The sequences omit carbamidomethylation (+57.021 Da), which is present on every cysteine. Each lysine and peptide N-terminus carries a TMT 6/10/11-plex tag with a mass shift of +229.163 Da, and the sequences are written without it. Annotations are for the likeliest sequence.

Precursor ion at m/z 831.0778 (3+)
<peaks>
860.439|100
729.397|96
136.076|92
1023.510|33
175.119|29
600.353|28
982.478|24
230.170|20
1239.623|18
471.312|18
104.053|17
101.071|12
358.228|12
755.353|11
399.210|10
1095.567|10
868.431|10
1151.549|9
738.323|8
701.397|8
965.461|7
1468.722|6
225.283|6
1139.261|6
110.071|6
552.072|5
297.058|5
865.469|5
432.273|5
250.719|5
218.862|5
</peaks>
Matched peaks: {"175.119": "y1 +R", "399.210": "y3 +SH", "755.353": "y6 +NNQ", "868.431": "y7 +L", "982.478": "y8 +N", "1095.567": "y9 +L", "1239.623": "y11 +GS", "1468.722": "y13 +QT", "358.228": "b1 +Q", "471.312": "b2 +L", "600.353": "b3 +E", "729.397": "b4 +E", "860.439": "b5 +M", "1023.510": "b6 +Y", "1151.549": "b7 +Q", "738.323": "y6-NH3", "965.461": "y8-NH3", "701.397": "a4", "101.071": "imm(Q)", "104.053": "imm(M)", "110.071": "imm(H)", "136.076": "imm(Y)", "230.170": "tag ion"}
Possible peptides: {"QLEEMYQTGSLNLNNQSHR": "99%"}
Formula: C101[13C]4H168N31[15N]O36S | Error: -0.3 ppm | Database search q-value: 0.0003 | Species: Homo sapiens

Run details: Derived from Homo sapiens. Sample conditions: material: lysate mix of HEK293, K-562, HepG2 cells and placenta; method: kinobeads pull-down, TMT labelled. Proteins were subjected to digestion with trypsin.